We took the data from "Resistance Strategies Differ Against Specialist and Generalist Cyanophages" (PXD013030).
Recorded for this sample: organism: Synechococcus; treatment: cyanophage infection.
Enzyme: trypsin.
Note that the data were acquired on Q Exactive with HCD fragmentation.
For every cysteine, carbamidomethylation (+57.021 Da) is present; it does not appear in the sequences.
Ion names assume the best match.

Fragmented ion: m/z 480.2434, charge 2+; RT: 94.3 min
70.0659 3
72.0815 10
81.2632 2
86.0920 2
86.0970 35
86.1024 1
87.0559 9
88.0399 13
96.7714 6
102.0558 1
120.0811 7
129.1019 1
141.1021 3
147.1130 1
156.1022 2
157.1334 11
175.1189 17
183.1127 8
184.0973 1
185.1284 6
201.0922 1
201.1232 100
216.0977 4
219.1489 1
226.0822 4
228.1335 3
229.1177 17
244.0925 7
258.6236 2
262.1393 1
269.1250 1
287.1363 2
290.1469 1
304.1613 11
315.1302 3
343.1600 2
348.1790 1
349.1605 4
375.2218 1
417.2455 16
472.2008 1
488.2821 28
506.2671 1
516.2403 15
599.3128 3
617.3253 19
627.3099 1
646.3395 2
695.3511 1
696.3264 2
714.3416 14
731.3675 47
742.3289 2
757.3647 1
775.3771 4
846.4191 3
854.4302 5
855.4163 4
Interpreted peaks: 175.1189 [y1], 304.1613 [y2], 417.2455 [y3], 488.2821 [y4], 617.3253 [y5], 731.3675 [y6], 229.1177 [b2], 343.1600 [b3], 472.2008 [b4], 287.1363 [y2-NH3], 599.3128 [y5-H2O], 714.3416 [y6-NH3], 88.0399 [a1], 201.1232 [a2], 157.1334 [int. AI-CO], 185.1284 [int. AI], 216.0977 [int. NE-CO], 226.0822 [int. NE-H2O], 228.1335 [int. LN], 244.0925 [int. NE], 315.1302 [int. NEA], 86.0970 [immonium L/I], 87.0559 [immonium N], 102.0558 [immonium E]
First choice: DLNEAIER (prob. 99%)
Mods: none
Calculated monoisotopic mass: 958.4720 Da
Bonds covered: 6 of 7
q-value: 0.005
Specificity: one end was not made by the enzyme
Order taken from the database: D1-L2